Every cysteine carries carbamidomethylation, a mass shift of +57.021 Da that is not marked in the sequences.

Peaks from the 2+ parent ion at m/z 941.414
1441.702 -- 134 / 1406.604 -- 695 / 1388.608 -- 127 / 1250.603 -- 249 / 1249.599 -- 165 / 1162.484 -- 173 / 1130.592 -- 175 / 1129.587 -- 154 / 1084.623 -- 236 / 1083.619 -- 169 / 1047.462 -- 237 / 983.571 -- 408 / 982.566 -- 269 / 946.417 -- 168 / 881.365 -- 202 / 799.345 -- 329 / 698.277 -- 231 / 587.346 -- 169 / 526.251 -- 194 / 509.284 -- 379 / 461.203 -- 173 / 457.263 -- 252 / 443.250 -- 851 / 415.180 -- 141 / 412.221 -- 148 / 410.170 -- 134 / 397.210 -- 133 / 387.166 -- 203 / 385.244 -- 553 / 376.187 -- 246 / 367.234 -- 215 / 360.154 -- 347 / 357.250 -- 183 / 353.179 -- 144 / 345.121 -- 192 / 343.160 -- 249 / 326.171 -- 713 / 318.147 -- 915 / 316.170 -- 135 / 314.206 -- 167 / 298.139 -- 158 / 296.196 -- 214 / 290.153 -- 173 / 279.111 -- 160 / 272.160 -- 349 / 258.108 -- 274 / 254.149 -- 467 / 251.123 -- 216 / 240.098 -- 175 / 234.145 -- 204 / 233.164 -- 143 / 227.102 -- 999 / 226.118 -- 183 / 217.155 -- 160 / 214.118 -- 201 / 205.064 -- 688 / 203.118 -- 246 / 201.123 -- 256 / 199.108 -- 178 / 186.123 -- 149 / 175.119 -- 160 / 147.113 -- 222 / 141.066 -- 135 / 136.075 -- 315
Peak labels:
136.075  Y immonium
141.066  b_2-64
147.113  y_1
205.064  b_2
234.145  y_2
254.149  b_3-64
272.160  LSA internal
290.153  a_3
318.147  b_3
360.154  PFD internal
387.166  b_4-18
412.221  b_5-64
461.203  PFDT internal
526.251  y_4
799.345  y_7
946.417  y_8
1047.462  y_9
1162.484  y_10
1388.608  y_12-18
1406.604  y_12
Candidate sequences:
1. M[Oxidation]GLSAPFDTFTGDYESK, probability 99%
Molecular formula: C83H120N18O30S
Bonds covered: 10 of 16
Precursor neutral mass: 1880.813 Da

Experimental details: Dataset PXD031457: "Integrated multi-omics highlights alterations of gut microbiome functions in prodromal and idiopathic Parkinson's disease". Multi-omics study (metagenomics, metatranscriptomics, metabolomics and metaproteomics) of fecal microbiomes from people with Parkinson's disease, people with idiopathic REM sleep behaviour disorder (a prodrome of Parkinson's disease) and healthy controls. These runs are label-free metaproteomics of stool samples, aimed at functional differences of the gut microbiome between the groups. Sample details: organism: human gut metagenome; material: feces. The proteins had been digested by trypsin. What were the spectra measured on? Q Exactive HF.